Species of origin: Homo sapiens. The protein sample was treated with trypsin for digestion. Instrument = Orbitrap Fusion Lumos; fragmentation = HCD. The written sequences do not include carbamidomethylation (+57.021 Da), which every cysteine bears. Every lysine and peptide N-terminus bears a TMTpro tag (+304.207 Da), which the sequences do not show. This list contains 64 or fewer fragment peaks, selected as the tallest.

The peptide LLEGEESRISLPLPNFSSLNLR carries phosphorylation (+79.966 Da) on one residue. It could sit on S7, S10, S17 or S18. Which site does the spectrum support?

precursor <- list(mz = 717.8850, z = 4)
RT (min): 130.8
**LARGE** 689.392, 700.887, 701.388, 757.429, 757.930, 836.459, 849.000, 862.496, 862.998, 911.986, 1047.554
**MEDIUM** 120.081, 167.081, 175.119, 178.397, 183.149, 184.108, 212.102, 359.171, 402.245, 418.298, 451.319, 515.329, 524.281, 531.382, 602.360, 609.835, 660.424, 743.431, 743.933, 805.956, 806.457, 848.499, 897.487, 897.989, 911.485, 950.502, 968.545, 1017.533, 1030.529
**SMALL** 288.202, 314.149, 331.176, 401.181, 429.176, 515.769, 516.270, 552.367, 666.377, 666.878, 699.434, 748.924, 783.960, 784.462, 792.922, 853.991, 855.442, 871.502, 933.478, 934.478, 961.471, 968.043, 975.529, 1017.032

b8 2+ at 609.835 and b9 2+ at 666.377: consistent with S10, not with S7. Modification at S10 explains y6 at 689.392, y7 at 836.459 and y9 at 1047.554; modification at S17 does not. The ion evidence from y6 at 689.392, y7 at 836.459 and y9 at 1047.554 matches a modified S10 and not a modification on S18. It sits on S10: LLEGEESRIS[+79.9663]LPLPNFSSLNLR.

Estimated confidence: confident
Peaks accounted for: imm(F) at 120.08; y1 at 175.12; internal-PN-CO at 184.11; internal-PN at 212.10; y2 at 288.20; internal-PNF at 359.17; y3 at 402.25; b1 at 418.30; y4 at 515.33; y9-NH3 2+ at 515.77; y9 2+ at 524.28; b2 at 531.38; y5 at 602.36; b8 2+ at 609.84; b3 at 660.42; b9 2+ at 666.38; b9 2+ isotope at 666.88; y6 at 689.39; b4-H2O at 699.43; b10-H3PO4 2+ at 700.89; b10-H3PO4 2+ isotope at 701.39; b11-H3PO4 2+ at 757.43; b11-H3PO4 2+ isotope at 757.93; b12-H3PO4 2+ at 805.96; b12-H3PO4 2+ isotope at 806.46; y7 at 836.46; b13-H3PO4 2+ at 862.50; b13-H3PO4 2+ isotope at 863.00; b13 2+ at 911.49; b13 2+ isotope at 911.99; y8-NH3 at 933.48; y8-NH3 isotope at 934.48; y8 at 950.50; b15-H3PO4 2+ at 968.04; b15-H3PO4 2+ isotope at 968.55; b6 at 975.53; b15 2+ at 1017.03; b15 2+ isotope at 1017.53; y9-NH3 at 1030.53; y9 at 1047.55